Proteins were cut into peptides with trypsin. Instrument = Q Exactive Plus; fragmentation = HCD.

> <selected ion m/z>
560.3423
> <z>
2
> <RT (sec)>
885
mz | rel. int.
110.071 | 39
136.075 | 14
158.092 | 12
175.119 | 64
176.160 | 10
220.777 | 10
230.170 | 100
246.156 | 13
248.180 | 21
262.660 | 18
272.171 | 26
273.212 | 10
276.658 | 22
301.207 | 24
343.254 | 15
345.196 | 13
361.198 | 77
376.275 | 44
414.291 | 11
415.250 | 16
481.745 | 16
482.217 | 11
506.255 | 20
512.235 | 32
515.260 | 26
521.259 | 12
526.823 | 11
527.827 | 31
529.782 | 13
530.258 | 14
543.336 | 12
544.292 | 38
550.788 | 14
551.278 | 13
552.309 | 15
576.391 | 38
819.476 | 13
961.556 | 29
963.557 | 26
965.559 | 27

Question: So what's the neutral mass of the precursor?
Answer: 1118.670 Da, calculated as (m/z − 1.00728) × 2.

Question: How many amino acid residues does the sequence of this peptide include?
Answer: It contains 7 residues.

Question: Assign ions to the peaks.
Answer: 376.275 is y1 +K(tmt), 576.391 is y3 +TV, 819.476 is y6 +GAD, 301.207 is b1 +(tmt)-A, 544.292 is b4 +GAD, 273.212 is a1, 230.170 is tag ion

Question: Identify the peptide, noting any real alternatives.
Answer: (tmt)-AGADTVK(tmt)
Confidence: 0.95